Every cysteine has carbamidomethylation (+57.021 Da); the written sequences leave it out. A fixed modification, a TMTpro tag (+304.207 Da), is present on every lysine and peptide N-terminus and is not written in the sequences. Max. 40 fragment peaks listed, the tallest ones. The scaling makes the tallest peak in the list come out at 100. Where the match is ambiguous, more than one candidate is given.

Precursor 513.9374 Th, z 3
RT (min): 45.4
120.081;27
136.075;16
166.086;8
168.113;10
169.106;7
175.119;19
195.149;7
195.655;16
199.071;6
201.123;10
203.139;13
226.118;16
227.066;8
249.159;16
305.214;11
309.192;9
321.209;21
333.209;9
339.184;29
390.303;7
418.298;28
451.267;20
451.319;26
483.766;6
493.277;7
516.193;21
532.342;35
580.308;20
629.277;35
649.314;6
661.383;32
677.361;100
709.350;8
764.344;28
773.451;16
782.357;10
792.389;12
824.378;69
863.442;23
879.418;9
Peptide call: INESDPEYLR
ID confidence: 99%
Modifications: only the fixed ones | Mass error: +0.2 ppm | Cleavages seen: 8 of 9 | From protein: Gamma-adducin (Add3, Q9QYB5) | Position in protein: 28-37 | Protein's organism: Mus musculus | Measured neutral mass: 1538.790 Da | Residues whose order the peaks leave open: Y8-L9
Fragment annotation:
- 175.119: y1
- 451.267: y3
- 580.308: y4
- 677.361: y5
- 339.184: y5²⁺
- 792.389: y6
- 879.418: y7
- 418.298: b1
- 532.342: b2
- 661.383: b3
- 863.442: b5
- 390.303: a1
- 136.075: Y immonium
- 305.214: cleaved tag

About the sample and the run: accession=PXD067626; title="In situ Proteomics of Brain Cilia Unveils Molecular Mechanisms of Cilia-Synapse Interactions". Sample origin: Mus musculus. Recorded for this sample: extract: streptavidin-enriched biotinylated proteins; fraction: fraction 1. Digestion enzyme: trypsin. Acquired with HCD fragmentation.